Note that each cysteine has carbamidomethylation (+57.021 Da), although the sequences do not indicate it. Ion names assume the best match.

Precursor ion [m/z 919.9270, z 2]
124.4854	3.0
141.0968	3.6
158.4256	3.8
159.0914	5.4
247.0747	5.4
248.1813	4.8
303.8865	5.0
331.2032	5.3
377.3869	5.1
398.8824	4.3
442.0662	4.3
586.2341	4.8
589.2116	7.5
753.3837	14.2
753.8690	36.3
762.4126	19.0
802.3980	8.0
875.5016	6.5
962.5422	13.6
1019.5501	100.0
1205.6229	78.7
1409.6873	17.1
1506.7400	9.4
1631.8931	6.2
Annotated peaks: 762.4126 [y7], 875.5016 [y8 +I], 962.5422 [y9 +S], 1019.5501 [y10 +G], 1205.6229 [y11 +W], 753.3837 [y13++ +NW], 247.0747 [b2 +MD], 159.0914 [immonium W]
Leading candidate: MDSNWWGSITQASTVR (prob. 0.90)
Mods: none | Calculated monoisotopic mass: 1837.8417 Da | Mass error: -1.2 ppm | Bonds covered: 7 of 15 | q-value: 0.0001 | Observed mass: 1837.839 Da

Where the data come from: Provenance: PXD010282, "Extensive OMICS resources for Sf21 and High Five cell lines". The study's record names Spodoptera frugiperda and Trichoplusia ni. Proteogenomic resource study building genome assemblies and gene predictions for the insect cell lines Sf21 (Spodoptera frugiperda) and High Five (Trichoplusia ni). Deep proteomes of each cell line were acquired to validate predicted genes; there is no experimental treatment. Digestion was done with trypsin. Fragment peaks have been charge-reduced to 1+ wherever their charge could be determined.